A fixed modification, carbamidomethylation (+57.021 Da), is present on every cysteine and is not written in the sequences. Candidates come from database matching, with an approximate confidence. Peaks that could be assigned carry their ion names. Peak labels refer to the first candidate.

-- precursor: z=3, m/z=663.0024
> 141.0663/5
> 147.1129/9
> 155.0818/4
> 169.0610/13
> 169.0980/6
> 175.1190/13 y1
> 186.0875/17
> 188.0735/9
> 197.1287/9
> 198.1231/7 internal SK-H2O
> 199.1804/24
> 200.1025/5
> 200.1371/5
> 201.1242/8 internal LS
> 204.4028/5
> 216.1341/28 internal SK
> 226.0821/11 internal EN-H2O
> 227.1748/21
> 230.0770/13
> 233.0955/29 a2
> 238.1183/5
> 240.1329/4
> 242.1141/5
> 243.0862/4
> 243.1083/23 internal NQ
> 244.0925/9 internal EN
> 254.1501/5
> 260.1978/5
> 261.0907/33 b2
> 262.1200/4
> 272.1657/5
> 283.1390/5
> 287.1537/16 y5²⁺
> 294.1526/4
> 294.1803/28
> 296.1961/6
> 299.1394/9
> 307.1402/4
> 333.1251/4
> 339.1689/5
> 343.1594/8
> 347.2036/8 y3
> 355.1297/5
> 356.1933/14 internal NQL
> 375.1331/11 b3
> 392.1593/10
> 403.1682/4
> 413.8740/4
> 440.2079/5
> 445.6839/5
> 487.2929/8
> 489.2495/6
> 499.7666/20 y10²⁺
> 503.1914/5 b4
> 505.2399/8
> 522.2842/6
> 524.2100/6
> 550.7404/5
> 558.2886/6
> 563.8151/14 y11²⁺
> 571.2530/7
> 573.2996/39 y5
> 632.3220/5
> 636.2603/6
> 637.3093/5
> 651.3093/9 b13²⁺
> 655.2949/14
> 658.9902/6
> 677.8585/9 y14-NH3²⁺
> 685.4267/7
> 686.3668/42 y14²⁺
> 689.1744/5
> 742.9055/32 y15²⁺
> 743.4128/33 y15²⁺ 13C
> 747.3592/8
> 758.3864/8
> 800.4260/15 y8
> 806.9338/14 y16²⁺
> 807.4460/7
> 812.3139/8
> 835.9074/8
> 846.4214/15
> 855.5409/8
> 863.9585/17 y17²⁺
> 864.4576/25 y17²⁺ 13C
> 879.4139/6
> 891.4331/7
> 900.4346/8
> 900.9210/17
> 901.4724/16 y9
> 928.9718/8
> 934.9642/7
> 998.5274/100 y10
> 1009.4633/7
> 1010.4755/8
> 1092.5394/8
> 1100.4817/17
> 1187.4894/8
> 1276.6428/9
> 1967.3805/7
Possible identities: {"MENQLSASKPTGGLPETAR": "99%"}
Modifications: none
Calculated monoisotopic mass: 1985.9840 Da
Explained intensity: 51%
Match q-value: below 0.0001
Protein match: Microtubule-actin cross-linking factor 1, isoforms 6/7 (Macf1, Q69ZZ9)

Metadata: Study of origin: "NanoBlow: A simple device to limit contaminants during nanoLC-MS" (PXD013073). Origin (species): Mus musculus. The sample: material: brain tryptic digest; dose: 100 ng peptide injected. The protease used was trypsin. Spectra were acquired by HCD fragmentation; the instrument was Q Exactive.